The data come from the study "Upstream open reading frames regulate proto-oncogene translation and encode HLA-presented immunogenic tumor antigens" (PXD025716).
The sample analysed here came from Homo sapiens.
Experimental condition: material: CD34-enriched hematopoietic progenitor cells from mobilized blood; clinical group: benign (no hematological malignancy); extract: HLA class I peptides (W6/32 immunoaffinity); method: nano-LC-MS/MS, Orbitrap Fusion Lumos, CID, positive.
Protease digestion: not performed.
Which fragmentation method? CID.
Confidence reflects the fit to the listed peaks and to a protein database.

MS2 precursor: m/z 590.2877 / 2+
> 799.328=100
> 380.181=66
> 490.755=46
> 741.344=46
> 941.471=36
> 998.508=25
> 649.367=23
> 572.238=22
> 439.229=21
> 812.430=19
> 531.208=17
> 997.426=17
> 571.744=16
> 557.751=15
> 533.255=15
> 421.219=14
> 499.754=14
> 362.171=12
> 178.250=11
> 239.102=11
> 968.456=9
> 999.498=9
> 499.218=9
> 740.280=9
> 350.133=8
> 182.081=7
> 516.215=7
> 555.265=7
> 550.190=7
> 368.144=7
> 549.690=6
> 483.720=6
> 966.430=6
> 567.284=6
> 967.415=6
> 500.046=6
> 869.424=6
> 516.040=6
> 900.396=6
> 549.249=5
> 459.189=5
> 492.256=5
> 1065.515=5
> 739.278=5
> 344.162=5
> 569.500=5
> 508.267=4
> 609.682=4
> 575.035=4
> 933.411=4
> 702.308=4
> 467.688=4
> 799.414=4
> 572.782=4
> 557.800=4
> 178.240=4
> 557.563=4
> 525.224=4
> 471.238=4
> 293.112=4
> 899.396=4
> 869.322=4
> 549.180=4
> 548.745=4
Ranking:
#1 THTVPIYEGY	95%
Molecular formula: C55H78N12O17
Explained intensity: 29%
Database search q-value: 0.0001
Measured neutral mass: 1178.561 Da
Order not shown by the fragments: T1-V4, P5-I6
Explained peaks: y1 182.081 | y2 239.102 | y3 368.144 | y4 531.208 | y6 741.344 | b4 439.229 | b6 649.367 | b7 812.430 | b8 941.471 | b8(2+) 471.238 | b9(2+) 499.754 | y3-18 350.133 | b4-18 421.219